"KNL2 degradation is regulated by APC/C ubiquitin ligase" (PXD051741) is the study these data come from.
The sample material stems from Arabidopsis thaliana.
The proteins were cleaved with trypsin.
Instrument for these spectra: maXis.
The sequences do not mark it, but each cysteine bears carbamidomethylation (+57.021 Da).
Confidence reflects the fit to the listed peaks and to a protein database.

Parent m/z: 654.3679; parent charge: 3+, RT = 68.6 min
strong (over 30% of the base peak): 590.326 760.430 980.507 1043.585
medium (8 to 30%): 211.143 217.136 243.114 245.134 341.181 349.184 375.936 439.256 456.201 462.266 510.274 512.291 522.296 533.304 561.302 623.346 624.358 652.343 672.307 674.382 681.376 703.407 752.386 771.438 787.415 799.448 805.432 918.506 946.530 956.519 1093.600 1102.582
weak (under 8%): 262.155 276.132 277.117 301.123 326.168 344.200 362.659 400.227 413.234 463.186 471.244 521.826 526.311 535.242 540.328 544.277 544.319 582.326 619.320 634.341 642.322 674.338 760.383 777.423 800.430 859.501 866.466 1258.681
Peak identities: internal LP at 211.143, a(2) at 217.136, b(2) at 245.134, y(2) at 262.155, internal PSVG at 341.181, b(3) at 344.200, y(3) at 349.184, y(4) at 462.266, y(11)^2+ at 522.296, y(5) at 533.304, y(6) at 590.326, b(5) at 619.320, y(7) at 703.407, y(8) at 760.430, b(7)-18 at 787.415, b(7) at 805.432, y(9) at 859.501, b(8) at 918.506, y(10) at 946.530, y(11) at 1043.585, b(10) at 1102.582, b(12) at 1258.681
Peptide candidates: {"LMVFQSVLPSVGIGALSSR": "99%"}
PTMs: none | Formula: C88H149N23O25S | Monoisotopic mass: 1960.0816 Da | Error: +0.2 ppm | Bond coverage: 14 of 18 | Neutral mass: 1960.082 Da | Order taken from the database: L1-M2, F4-Q5, S6-V7, S18-R19